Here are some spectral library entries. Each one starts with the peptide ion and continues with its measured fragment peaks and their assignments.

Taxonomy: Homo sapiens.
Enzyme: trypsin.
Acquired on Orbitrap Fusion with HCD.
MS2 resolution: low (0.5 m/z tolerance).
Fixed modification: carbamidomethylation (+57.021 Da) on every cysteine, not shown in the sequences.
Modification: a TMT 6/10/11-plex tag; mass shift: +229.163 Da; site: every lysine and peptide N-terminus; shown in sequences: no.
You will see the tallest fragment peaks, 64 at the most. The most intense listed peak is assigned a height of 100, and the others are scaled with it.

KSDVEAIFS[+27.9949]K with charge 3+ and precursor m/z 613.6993
230.22	25	?
248.16	4	?
257.35	5	?
280.27	5	?
294.31	5	b1++
337.67	4	?
359.30	7	y1-NH3
376.33	17	y1
377.37	4	y1 iso1
394.77	6	?
395.42	100	b3++
430.77	5	?
444.78	12	b4++
445.45	5	?
473.32	8	y2-H2O
490.38	4	?
491.38	25	y2
495.52	18	?
508.85	4	?
509.50	60	b5++
513.44	7	?
514.48	5	?
530.86	14	?
544.22	4	?
544.90	51	b6++
545.61	15	?
584.47	5	?
586.35	7	?
587.54	16	b1
592.46	16	b7-H2O++
598.61	15	?
601.56	25	b7++
607.83	6	?
632.43	4	?
638.48	50	y3
639.49	9	y3 iso1
674.89	5	?
685.48	8	?
686.53	6	?
705.59	6	?
751.56	19	y4
752.59	4	y4 iso1
785.68	5	?
789.61	7	b3
805.71	8	?
818.83	12	?
819.93	7	?
822.65	18	y5
823.66	5	y5 iso1
841.47	45	?
842.40	34	?
843.27	31	?
856.66	4	?
888.67	4	b4
912.70	5	?
913.70	5	?
951.71	10	y6
1017.72	9	b5
1050.76	16	y7
1051.77	6	y7 iso1
1088.78	14	b6
1089.67	5	b6 iso1
1201.89	7	b7
1252.75	5	y9
ID confidence: probable

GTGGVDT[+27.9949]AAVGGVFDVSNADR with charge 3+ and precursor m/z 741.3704
175.16	17	y1
199.10	10	?
230.27	42	?
231.14	17	?
245.12	25	?
281.13	19	?
299.17	14	?
314.16	30	?
320.18	16	?
332.21	18	?
359.03	12	?
376.34	56	?
377.36	10	?
400.33	29	?
423.20	9	?
435.81	36	?
444.48	12	?
460.27	15	?
463.39	10	?
477.34	22	?
502.45	16	b4
531.30	28	?
539.42	85	?
546.31	11	?
562.39	10	y5
564.30	26	?
591.50	9	?
592.43	10	?
601.48	24	b5
610.48	15	?
635.45	16	?
638.53	42	?
649.69	15	?
661.43	17	y6
663.39	12	?
670.55	18	?
688.50	15	a6
689.50	9	?
716.58	27	b6
718.59	18	?
759.43	13	y7-NH3
776.53	12	y7
794.64	9	?
799.55	22	?
801.63	100	?
804.51	11	?
845.55	12	b7
872.56	13	?
888.62	12	a8
900.70	21	?
916.60	21	b8
923.59	30	y8
951.56	11	?
959.65	23	a9 or y20-H2O++
987.72	59	b9
1006.67	9	?
1022.72	14	y9
1079.65	10	y10
1136.71	33	y11
1137.72	12	y11 iso1
1164.67	17	?
1323.92	9	?
1324.89	13	?
1327.93	14	?
ID confidence: probable

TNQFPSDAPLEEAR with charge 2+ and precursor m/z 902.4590
173.11	15	?
175.11	38	y1
176.14	18	?
186.17	19	?
198.24	36	?
199.10	14	?
229.25	17	y2-NH3
230.23	100	?
246.16	41	y2
248.23	32	?
269.19	43	?
272.35	23	?
331.23	23	b1
340.27	17	?
343.26	13	?
368.18	37	?
376.26	27	?
392.44	14	?
411.23	15	?
412.39	19	?
433.26	16	?
445.34	30	b2
447.27	15	?
473.58	23	?
502.26	14	?
504.22	13	y4
528.54	16	?
537.23	16	?
545.20	20	?
548.46	14	?
573.34	75	b3
578.68	16	?
601.64	18	?
618.19	22	?
625.85	19	?
633.31	15	?
639.18	29	?
682.43	14	?
685.81	15	?
687.56	17	?
692.55	48	a4
696.18	13	?
714.47	30	y6
720.50	63	b4
747.38	13	?
758.83	16	?
785.48	92	y7
792.65	17	?
816.46	16	?
846.37	14	?
870.54	25	?
894.26	16	?
904.59	14	b6
922.06	15	?
998.61	14	?
1019.72	52	b7
1025.98	17	?
1084.69	74	y10
1090.60	22	b8
1231.78	32	y11
1575.05	14	?
1646.93	16	?
1647.98	22	?
1649.06	17	?
ID confidence: confident